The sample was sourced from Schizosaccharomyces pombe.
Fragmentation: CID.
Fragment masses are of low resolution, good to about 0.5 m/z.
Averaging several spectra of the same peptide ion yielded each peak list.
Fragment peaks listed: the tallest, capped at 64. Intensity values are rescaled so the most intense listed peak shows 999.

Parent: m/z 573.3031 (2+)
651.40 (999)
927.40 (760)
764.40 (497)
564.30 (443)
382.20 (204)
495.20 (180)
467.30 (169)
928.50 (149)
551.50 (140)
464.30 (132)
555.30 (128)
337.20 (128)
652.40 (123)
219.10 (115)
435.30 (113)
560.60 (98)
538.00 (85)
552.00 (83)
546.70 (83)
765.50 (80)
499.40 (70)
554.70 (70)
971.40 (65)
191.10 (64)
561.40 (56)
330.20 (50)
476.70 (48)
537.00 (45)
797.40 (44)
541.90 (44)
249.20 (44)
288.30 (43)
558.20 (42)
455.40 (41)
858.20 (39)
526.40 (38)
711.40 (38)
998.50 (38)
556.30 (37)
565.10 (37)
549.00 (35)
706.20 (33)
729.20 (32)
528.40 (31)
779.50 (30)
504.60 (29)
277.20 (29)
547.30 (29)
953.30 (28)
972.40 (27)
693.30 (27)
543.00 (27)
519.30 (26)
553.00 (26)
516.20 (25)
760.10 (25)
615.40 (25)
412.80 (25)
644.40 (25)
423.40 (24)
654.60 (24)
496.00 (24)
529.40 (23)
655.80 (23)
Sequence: FAYISEFLR
ID confidence: 99%
Modifications: none
Molecular formula: C56H80N12O14
Theoretical neutral mass: 1144.5917 Da
Share of listed intensity explained: 61%
Bonds covered: 7 of 8
Source protein: Glycylpeptide N-tetradecanoyltransferase (nmt1, O43010)
Order taken from the database: S5-E6
Peak identities: 651.40: y5 | 927.40: y7 | 764.40: y6 | 382.20: b3 | 495.20: b4 | 467.30: a4 | 928.50: y7 isotope | 464.30: y7++ | 652.40: y5 isotope | 219.10: b2 | 435.30: y3 | 765.50: y6 isotope | 971.40: b8 | 191.10: a2 | 288.30: y2 | 711.40: b6 | 998.50: y8 | 547.30: y4-NH3 | 972.40: b8 isotope | 693.30: b6-H2O